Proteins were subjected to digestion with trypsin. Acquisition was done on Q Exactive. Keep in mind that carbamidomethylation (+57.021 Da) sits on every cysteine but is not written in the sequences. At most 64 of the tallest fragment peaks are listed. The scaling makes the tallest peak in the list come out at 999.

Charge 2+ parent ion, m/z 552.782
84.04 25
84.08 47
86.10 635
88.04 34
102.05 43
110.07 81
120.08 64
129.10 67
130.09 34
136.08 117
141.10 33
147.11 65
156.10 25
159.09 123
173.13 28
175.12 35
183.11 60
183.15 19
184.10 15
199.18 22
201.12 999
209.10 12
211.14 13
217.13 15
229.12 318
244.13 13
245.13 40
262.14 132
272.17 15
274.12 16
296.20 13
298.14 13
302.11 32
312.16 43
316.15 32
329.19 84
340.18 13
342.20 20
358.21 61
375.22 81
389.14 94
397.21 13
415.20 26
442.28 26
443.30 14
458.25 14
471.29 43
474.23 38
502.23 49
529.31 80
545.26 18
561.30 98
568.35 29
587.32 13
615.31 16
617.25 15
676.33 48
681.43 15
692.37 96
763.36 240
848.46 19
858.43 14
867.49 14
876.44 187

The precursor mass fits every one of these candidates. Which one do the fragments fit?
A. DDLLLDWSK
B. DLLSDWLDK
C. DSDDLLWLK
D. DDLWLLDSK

B fits best.

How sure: 99%
Labelled peaks: {"a2": 201.12, "immonium L/I": 86.10, "b2": 229.12, "y6": 763.36, "y7": 876.44, "y2": 262.14, "immonium W": 159.09, "y4": 561.30, "int SDW": 389.14, "y3": 375.22, "y1-H2O": 129.10, "y1": 147.11, "int LSDW": 502.23, "y5": 676.33, "immonium K-NH3": 84.08, "y1-NH3": 130.09, "a1": 88.04, "int DW": 302.11, "int LSD": 316.15, "int DWL": 415.20, "b3": 342.20, "int DW-CO": 274.12, "y7-H2O": 858.43, "int LSD-H2O": 298.14, "y2-H2O": 244.13}